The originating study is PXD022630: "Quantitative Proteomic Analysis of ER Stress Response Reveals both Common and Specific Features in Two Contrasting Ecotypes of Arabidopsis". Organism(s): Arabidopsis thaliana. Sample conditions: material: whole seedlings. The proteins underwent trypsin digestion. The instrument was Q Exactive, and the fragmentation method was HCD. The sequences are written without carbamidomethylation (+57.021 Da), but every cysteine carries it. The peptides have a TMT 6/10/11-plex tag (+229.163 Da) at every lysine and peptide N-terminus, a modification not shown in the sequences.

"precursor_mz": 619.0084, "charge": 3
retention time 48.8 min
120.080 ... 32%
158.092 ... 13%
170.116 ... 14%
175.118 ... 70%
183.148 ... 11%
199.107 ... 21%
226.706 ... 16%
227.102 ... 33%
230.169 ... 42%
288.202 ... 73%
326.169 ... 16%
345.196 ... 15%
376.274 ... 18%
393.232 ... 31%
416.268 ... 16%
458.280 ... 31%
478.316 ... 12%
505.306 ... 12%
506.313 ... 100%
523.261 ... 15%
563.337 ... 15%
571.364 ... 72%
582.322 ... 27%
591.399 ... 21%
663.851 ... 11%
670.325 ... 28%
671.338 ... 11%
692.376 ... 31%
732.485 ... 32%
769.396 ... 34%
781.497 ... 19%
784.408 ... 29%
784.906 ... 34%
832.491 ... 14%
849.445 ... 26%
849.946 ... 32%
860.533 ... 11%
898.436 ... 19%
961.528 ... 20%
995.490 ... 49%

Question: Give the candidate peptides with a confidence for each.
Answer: YLLLQPEVFSNFR
Confidence: 0.90

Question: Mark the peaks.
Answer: immonium F (120.080); y1-NH3 (158.092); y1 (175.118); internal PE-CO (199.107); internal PE (227.102); intact tag (230.169); internal PEV (326.169); b1 (393.232); a2 (478.316); b2 (506.313); y4 (523.261); a3 (591.399); y5 (670.325); y5 13C (671.338); b4 (732.485); y6 (769.396); b5 (860.533); y7 (898.436); y8 (995.490)

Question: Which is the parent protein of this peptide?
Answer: SNF1-related protein kinase regulatory subunit gamma-1-like (CBSCBS2, Q9CAR3), residues 342 to 354; the same sequence is also encoded elsewhere (other genes: 2).